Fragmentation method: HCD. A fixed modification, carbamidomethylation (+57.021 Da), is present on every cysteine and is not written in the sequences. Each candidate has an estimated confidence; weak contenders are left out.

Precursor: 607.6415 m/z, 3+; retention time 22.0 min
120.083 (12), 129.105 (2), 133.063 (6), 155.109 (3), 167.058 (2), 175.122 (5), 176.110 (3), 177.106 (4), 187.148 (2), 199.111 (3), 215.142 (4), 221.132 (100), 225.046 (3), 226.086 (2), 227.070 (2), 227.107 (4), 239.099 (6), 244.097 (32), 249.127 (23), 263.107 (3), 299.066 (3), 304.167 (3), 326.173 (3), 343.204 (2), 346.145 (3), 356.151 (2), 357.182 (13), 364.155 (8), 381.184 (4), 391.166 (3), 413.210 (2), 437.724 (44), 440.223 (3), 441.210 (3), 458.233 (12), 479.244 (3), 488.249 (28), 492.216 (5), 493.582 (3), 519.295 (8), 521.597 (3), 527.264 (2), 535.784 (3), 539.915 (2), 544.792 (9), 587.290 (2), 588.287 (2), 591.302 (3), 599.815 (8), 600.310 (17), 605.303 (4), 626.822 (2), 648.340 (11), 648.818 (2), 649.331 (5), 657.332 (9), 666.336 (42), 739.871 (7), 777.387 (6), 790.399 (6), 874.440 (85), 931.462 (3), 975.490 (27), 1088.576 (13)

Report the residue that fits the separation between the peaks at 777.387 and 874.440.
Subtraction gives 97.053, which matches the residue mass of proline (P) (97.053).

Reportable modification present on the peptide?
Yes, the peptide is modified: acetylation on the N-terminus.

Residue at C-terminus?
Arginine [R].

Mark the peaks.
{"y1 +R": 175.122, "y2 +E": 304.167, "y4 +SK": 519.295, "y5 +E": 648.340, "y6 +E": 777.387, "y7 +P": 874.440, "y7(2+)": 437.724, "y8 +T": 975.490, "y8(2+)": 488.249, "y9 +L": 1088.576, "y9(2+)": 544.792, "y11(2+) +DQ": 666.336, "y12(2+) +F": 739.871, "y12(3+)": 493.582, "y13(2+) +T": 790.399, "y13(3+)": 527.264, "b3 +[Acetyl]-AKT": 343.204, "b5 +FD": 605.303, "y8-18(2+)": 479.244, "y9-18(2+)": 535.784, "y10-18(2+)": 599.815, "y10-17(2+)": 600.310, "y11-18(2+)": 657.332, "b3-17": 326.173, "b5-18": 587.290, "int. LT-28": 187.148, "int. TP": 199.111, "int. LT": 215.142, "int. TF-28": 221.132, "int. PE": 227.107, "int. DQ": 244.097, "int. TF": 249.127, "int. FD": 263.107, "int. TFD-18": 346.145, "int. PEE": 356.151, "int. DQL": 357.182, "int. TFD": 364.155, "int. FDQ": 391.166, "int. DQLT": 458.233, "int. TFDQ": 492.216, "imm(F)": 120.083}

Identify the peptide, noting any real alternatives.
[Acetyl]-AKTFDQLTPEESKER (confidence 0.99)